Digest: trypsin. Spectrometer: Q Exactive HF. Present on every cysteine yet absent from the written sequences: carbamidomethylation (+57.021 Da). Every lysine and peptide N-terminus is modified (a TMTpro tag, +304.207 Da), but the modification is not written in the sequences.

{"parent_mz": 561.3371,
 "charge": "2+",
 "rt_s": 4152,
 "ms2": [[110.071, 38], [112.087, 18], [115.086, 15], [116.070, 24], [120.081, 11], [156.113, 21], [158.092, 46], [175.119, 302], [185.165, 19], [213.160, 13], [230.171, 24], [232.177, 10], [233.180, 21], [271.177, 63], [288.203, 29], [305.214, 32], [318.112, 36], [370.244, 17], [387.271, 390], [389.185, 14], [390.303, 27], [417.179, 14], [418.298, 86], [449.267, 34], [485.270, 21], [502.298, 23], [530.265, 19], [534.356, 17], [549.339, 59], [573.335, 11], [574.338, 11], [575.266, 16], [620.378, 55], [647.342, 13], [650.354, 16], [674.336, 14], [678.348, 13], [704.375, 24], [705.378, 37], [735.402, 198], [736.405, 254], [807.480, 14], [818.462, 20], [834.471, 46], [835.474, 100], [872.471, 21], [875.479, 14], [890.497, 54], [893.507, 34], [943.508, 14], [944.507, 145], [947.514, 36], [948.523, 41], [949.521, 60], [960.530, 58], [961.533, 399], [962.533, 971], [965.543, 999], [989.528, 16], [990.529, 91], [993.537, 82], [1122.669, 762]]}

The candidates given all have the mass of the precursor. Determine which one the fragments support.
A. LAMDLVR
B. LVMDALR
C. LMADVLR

Choice C, LMADVLR. Count of matched b and y ions: 7 for A, 5 for B and 11 for C.

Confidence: almost certain
Fragment assignments: 175.12 (y1), 288.20 (y2), 387.27 (y3), 502.30 (y4), 573.34 (y5), 704.38 (y6), 418.30 (b1), 549.34 (b2), 620.38 (b3), 735.40 (b4), 834.47 (b5), 158.09 (y1-NH3), 271.18 (y2-NH3), 370.24 (y3-NH3), 485.27 (y4-NH3), 390.30 (a1), 318.11 (internal MAD), 417.18 (internal MADV), 112.09 (Imm-R-NH3), 305.21 (tag ion)